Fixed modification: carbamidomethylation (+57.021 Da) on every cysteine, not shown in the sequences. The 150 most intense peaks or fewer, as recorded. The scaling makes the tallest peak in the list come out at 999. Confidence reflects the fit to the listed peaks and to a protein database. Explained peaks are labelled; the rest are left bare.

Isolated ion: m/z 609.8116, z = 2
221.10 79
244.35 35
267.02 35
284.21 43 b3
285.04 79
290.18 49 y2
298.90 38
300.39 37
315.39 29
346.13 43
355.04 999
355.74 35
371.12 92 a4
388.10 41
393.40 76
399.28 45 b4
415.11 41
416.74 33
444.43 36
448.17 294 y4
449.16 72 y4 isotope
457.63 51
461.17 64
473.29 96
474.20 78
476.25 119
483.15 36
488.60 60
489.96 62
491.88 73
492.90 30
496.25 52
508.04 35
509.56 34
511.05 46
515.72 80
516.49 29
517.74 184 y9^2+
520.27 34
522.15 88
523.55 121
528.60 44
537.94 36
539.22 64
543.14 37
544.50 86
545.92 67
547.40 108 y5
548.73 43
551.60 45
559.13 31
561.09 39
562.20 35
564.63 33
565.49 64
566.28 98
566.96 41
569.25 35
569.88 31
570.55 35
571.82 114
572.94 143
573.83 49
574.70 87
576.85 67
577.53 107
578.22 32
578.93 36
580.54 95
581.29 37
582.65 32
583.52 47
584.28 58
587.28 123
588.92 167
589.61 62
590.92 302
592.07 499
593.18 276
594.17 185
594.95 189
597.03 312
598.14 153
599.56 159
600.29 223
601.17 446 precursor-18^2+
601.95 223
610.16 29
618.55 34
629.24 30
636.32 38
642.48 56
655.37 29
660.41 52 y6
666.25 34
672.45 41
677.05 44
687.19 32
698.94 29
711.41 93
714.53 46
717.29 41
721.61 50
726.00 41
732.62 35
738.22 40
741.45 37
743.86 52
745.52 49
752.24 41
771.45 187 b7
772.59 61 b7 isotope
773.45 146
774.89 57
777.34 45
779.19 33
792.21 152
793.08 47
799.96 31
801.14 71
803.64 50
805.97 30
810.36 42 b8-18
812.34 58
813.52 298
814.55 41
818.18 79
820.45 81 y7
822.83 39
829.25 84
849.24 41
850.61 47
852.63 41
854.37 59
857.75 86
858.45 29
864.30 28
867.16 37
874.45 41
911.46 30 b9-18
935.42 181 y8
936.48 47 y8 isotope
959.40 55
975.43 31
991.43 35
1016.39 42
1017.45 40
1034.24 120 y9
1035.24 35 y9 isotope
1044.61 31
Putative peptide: ALVDCLVGTDR 99%
Modifications: only the fixed ones
Calculated mass: 1217.6074 Da
Mass error: +1.0 ppm
Explained intensity: 17%
Cleavages seen: 7 of 10
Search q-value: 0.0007
Protein: Plastid lipid-associated protein/fibrillin conserved domain-containing protein (KP509_17G059600, A0A8T2SWK8)
Organism: Ceratopteris richardii

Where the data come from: The material is from Ceratopteris richardii. Recorded for this sample: run type: fraction series; material: frond extract; extract: native extract, size exclusion chromatography. Protease used: trypsin. Note that the instrument was Orbitrap Fusion. Low-resolution MS/MS; allow 0.5 m/z on fragment masses.